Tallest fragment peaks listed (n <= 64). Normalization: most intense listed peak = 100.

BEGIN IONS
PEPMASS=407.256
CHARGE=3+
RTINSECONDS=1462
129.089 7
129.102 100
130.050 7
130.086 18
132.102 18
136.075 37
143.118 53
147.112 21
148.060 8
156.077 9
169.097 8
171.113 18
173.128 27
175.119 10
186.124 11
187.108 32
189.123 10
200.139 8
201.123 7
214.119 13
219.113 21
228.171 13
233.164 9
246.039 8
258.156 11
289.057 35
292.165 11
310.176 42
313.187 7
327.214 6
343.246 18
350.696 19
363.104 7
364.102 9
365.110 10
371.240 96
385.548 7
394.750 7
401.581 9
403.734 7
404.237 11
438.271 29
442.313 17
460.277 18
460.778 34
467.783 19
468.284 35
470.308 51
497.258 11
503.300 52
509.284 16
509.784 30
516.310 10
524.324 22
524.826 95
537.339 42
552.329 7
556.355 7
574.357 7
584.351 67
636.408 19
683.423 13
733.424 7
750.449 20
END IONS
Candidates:
  RTLVNVVKYK, probability 99%
Modified residues: none
Matched intensity: 46%
Bonds covered: 8 of 9
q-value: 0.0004
Protein match: General transcription factor IIE subunit 1 (GTF2E1, P29083)
Protein positions: 97-106
Marked peaks: 147.11 is y1, 310.18 is y2, 438.27 is y3, 537.34 is y4, 636.41 is y5, 750.45 is y6, 258.16 is b2, 371.24 is b3, 186.12 is b3²⁺, 470.31 is b4, 584.35 is b5, 683.42 is b6, 129.10 is y1-H2O, 130.09 is y1-NH3, 292.17 is y2-H2O, 733.42 is y6-NH3, 343.25 is a3, 442.31 is a4, 556.36 is a5, 401.58 is precursor-NH3³⁺, 313.19 is int(VNV), 136.08 is Imm-Y

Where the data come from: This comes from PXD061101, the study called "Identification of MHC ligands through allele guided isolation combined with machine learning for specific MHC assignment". Species sampled: Homo sapiens. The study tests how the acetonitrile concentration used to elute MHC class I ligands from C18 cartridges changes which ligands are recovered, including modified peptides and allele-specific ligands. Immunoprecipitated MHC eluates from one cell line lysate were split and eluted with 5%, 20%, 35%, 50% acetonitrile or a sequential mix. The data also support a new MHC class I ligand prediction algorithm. The sample: strain: LP-1; material: cell line MHC class I immunopeptides; extract: 20% acetonitrile C18 elution. The peptides under study were measured in the absence of a protease digestion step. Note that the data were acquired on Q Exactive with HCD fragmentation.